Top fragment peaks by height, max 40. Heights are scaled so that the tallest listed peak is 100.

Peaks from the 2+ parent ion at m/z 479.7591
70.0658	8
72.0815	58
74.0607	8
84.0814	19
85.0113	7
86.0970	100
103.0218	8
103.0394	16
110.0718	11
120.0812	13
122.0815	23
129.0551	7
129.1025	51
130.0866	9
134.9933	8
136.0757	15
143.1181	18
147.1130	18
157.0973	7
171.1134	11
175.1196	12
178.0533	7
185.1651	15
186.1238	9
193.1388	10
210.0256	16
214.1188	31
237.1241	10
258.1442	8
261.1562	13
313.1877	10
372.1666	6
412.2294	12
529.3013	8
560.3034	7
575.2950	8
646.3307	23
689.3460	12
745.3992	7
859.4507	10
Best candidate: [+43.0058]-GLVAYHQK
Match probability: 80%
Other candidates: none of these (20%)
Precursor neutral mass: 957.504 Da
Ions assigned: 86.0970 is imm L/I; 72.0815 is imm V; 129.1025 is y1-H2O; 214.1188 is b2; 646.3307 is y5; 84.0814 is imm K-NH3; 147.1130 is y1; 143.1181 is internal VA-CO; 136.0757 is imm Y; 412.2294 is y3; 171.1134 is internal VA; 110.0718 is imm H; 313.1877 is b3; 130.0866 is y1-NH3; 186.1238 is a2; 258.1442 is y2-NH3; 575.2950 is y4; 745.3992 is y6; 372.1666 is internal AYH

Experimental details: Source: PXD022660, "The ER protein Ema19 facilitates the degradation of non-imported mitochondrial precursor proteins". The study's record names Chlamydomonas reinhardtii and Saccharomyces cerevisiae. Digest: trypsin. MS instrument: Q Exactive HF. Peaks come from MaxQuant's processed lists, in which most multiply charged fragments are given as 1+.